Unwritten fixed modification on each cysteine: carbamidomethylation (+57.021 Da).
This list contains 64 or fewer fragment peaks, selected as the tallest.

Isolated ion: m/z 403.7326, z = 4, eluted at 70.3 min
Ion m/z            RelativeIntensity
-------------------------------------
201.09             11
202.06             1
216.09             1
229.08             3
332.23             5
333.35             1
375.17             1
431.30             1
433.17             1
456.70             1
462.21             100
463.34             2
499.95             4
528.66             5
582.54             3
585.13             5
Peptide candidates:
#1 DLSKLGYKLYVANK, 99%
Elemental formula: C75H122N18O21 | Calculated monoisotopic mass: 1610.9032 Da | Error: -1.2 ppm | Explained intensity: 89% | Cleavages seen: 4 of 13 | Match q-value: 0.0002 | Species: Schizosaccharomyces pombe | Stretches of unproven order: D1-L2, S3-K4, G6-V11, A12-K14
Peaks accounted for: 462.21 [y(12)^3], 201.09 [a(2)], 585.13 [y(10)^2], 528.66 [y(9)^2], 332.23 [y(3)], 582.54 [b(10)-H2O^2], 229.08 [b(2)]

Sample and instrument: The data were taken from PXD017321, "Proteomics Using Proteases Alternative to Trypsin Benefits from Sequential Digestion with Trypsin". The biological material was derived from Schizosaccharomyces pombe OY26. The sample: strain: oy26; material: whole cell lysate; extract: in-gel digest with AspN. The protease here was Asp-N. Tandem mass spectra were obtained on LTQ Orbitrap Elite by means of CID fragmentation. Fragment m/z values are accurate only to about 0.5.